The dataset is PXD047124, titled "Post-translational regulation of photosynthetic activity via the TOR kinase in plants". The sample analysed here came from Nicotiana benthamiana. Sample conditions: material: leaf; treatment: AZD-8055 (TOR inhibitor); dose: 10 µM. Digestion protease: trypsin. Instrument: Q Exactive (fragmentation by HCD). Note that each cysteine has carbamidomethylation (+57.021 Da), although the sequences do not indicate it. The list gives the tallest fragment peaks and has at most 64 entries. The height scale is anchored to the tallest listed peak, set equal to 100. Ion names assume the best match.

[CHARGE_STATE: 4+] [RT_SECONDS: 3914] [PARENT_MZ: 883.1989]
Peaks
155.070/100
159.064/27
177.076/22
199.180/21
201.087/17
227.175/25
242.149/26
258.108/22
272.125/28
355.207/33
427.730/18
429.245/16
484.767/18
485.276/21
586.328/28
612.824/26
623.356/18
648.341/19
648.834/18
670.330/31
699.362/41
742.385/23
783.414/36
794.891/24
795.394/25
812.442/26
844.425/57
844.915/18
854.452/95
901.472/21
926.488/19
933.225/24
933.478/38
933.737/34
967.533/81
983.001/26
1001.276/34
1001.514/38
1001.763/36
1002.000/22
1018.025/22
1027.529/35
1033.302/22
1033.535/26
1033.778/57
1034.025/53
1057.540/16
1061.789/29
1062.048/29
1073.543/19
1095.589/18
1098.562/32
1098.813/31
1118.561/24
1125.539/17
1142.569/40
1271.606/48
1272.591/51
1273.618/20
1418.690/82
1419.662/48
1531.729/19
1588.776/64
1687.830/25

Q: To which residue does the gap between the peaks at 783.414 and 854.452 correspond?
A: The gap is 71.038, which matches alanine (A), residue mass 71.037.

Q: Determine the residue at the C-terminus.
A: It is lysine (K).

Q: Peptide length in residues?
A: The peptide has 32 residues.

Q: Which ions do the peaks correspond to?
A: 355.207 y3, 699.362 y6, 812.442 y7, 926.488 y8, 1027.529 y9, 1142.569 y10, 1271.606 y11, 1418.690 y12, 1588.776 y14, 794.891 y14++, 1687.830 y15, 844.425 y15++, 1018.025 y18++, 670.330 b6, 783.414 b7, 854.452 b8, 427.730 b8++, 967.533 b9, 1095.589 b10, 612.824 b11++, 648.341 b12++, 1125.539 y10-NH3, 1073.543 y19-H2O++, 1273.618 y23-NH3++, 201.087 int EA, 242.149 int LQ, 258.108 int QE, 272.125 int EAA, 795.394 y14++ 13C

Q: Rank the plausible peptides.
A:
* FQSHAVLALQEAAEAYLVGLFEDTNLCAIHAK: firm

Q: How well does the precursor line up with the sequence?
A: Expected m/z 883.2001; deviation -1.3 ppm.

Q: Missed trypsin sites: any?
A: None were missed.

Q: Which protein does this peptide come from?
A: Histone H3.3 (H3, Q76N23, Nicotiana tabacum), residues 85 to 116; the same sequence is also encoded elsewhere (other genes: 1).